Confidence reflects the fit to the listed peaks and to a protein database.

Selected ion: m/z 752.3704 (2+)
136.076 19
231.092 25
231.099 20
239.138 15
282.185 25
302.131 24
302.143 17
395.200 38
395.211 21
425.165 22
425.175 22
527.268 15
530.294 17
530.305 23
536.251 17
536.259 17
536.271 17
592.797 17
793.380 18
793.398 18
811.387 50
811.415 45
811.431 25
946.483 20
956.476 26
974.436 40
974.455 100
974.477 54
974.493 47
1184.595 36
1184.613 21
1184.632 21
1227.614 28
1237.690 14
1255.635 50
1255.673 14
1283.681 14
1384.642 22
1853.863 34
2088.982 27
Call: SLGHISTDYPLAET
P(correct): 0.99
Runners-up: none in contention
Calculated monoisotopic mass: 1502.7253 Da
Share of listed intensity explained: 45%
Backbone bonds with an ion: 7 of 13
Source protein: Zinc transporter ZIP3 (SLC39A3, Q9BRY0)
Location: 76-89
Measured neutral mass: 1502.726 Da
Order not fixed by the main ion series: S1-H4, I5-D8
What each peak is:
ion	m/z
b9	974.46
b8	811.39
b12	1255.64
b4	395.20
b11	1184.60
b9-H2O	956.48
PLA internal	282.19
y3-H2O	302.13
b13	1384.64
y2-H2O	231.10
Y immonium	136.08
b8-H2O	793.38
b11++	592.80
b10++	536.26
y5	530.29
b10-H2O++	527.27

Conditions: The biological source of the sample is Homo sapiens. The sample: run type: fraction series; strain: IHW09093; material: HLA-homozygous B lymphoblastoid cells; medium: RPMI with 15% fetal bovine serum and sodium pyruvate; extract: HLA-DQ-bound peptides (SPVL3 antibody affinity eluate); fraction: RP-HPLC fraction 21. The peptides went into the measurement without being digested by a protease. MS/MS acquired on TripleTOF 5600.